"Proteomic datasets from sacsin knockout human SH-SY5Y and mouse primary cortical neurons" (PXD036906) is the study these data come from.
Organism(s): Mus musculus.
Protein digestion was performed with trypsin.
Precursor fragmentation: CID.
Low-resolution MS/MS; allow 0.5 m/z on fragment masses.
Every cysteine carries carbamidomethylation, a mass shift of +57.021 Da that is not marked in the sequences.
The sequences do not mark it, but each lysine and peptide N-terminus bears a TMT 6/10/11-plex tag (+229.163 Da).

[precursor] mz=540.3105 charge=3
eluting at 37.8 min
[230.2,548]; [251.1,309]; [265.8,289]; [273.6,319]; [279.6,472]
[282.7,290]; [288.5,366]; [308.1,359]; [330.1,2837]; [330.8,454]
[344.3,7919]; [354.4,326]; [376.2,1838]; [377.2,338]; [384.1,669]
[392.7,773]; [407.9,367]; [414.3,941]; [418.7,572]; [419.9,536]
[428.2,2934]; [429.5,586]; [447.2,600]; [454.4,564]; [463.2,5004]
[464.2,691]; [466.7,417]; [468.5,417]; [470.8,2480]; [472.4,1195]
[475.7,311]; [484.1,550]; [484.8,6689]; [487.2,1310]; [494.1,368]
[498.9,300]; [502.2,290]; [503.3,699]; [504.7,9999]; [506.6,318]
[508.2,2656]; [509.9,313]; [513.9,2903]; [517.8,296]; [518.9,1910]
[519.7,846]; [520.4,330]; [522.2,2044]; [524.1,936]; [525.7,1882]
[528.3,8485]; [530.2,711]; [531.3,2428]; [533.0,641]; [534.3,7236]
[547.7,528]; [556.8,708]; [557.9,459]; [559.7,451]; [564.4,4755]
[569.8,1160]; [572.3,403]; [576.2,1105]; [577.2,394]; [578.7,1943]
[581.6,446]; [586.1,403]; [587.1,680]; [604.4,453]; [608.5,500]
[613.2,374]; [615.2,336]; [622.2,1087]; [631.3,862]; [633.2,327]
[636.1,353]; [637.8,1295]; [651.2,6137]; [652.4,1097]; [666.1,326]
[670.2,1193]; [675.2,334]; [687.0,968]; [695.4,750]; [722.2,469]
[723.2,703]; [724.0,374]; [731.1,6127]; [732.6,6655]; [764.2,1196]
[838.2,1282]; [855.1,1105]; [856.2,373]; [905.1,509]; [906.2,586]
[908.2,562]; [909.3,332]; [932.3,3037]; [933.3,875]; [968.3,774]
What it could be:
1. DRGEPALSTSK (near certain)
Modifications: only the fixed ones
Precursor error: +0.3 ppm
Protein: MKIAA1400 protein (Pcdh10, Q80TE2)
Organism: Mus musculus
Precursor neutral mass: 1617.910 Da
Fragment annotation: 376.2 is y_1, 463.2 is y_2, 564.4 is y_3, 651.2 is y_4, 764.2 is y_5, 932.3 is y_7, 531.3 is y_8 2+, 637.8 is y_10 2+, 344.3 is b_4 2+, 428.2 is b_6 2+, 484.8 is b_7 2+, 528.3 is b_8 2+, 578.7 is b_9 2+, 622.2 is b_10 2+, 569.8 is b_9-H2O 2+, 530.2 is a_3, 534.3 is precursor-H2O 3+, 377.2 is y_1 isotope, 464.2 is y_2 isotope, 933.3 is y_7 isotope